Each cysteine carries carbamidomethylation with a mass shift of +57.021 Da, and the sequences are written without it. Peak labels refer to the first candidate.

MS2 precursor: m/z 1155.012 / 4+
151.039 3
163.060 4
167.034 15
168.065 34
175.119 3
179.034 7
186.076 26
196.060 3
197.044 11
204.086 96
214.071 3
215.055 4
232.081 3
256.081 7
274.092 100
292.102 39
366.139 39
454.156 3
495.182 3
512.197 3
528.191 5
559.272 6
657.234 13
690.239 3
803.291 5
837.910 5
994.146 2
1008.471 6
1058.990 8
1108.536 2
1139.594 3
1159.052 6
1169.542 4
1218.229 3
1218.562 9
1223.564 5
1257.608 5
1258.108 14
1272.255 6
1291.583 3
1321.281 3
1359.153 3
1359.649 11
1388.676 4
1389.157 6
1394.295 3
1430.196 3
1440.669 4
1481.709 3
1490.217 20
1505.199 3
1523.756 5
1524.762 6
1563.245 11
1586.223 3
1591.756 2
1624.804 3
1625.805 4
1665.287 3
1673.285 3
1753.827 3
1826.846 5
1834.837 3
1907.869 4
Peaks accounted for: 168.07 -> HexNAc-2H2O oxonium, 175.12 -> y1, 186.08 -> HexNAc-H2O oxonium, 204.09 -> HexNAc oxonium, 274.09 -> NeuAc-H2O oxonium, 292.10 -> NeuAc oxonium, 366.14 -> HexHexNAc oxonium, 512.20 -> HexHexNAcFuc oxonium, 528.19 -> Hex2HexNAc oxonium, 657.23 -> HexHexNAcNeuAc oxonium, 837.91 -> y14^2+, 1008.47 -> y17^2+, 1058.99 -> y18^2+, 1108.54 -> y19^2+, 1159.05 -> y20^2+, 1169.54 -> Y4^3+, 1223.56 -> Y5^3+, 1388.68 -> Y0^2+, 1490.22 -> Y1^2+, 1563.25 -> Y1+Fuc^2+, 1591.76 -> Y2^2+, 1834.84 -> Y5^2+
Ranked matches:
#1 FVNVTVTPEDQCRPNNVCTGVLTR carrying about 1841 Da of N-glycan of unsettled composition | 90%
Measured neutral mass: 4616.019 Da

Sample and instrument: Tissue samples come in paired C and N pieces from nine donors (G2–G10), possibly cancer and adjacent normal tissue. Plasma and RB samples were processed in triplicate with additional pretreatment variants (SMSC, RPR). Enzyme: trypsin. Fragment ions were generated by HCD.